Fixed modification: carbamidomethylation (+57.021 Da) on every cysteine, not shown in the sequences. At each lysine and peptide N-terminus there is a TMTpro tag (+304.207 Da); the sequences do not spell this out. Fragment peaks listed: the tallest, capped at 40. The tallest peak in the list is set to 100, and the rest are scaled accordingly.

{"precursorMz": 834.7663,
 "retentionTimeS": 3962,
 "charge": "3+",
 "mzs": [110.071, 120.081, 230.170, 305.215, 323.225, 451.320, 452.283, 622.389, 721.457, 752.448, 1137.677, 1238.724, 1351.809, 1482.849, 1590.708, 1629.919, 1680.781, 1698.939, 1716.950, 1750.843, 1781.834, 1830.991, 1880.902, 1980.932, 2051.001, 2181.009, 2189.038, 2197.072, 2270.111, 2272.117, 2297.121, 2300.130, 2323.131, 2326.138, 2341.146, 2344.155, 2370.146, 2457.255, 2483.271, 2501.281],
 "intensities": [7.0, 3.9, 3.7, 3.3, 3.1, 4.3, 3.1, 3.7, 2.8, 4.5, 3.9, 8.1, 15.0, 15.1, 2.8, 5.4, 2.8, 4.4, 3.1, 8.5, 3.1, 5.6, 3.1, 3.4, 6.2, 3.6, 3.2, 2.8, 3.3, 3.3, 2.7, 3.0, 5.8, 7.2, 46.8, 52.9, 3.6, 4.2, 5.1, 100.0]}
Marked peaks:
451.320	y(1) +K
752.448	y(4) +TEA
1680.781	y(14)
1781.834	y(15) +T
1880.902	y(16) +V
2051.001	y(18) +GI
452.283	b(1) +F
622.389	b(3) +GI
721.457	b(4) +V
1750.843	b(15)
1980.932	b(17) +TE
120.081	imm F
305.215	intact tag
Assignment: FGIVTSSAGTGTTEDTEAK and a sodium ion in place of a proton (+21.982 Da), position not fixed by the fragments - 0.40
Neutral mass: 2501.277 Da

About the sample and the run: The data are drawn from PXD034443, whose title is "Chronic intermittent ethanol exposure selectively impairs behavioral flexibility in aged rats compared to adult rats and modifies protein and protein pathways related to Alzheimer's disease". The material is from Rattus norvegicus. Recorded for this sample: material: hippocampus; time: aged (70 weeks old at start); tmt mix: ethanol gavage and water gavage rats; fraction: 4. For digestion, trypsin was used. Acquired on Q Exactive HF.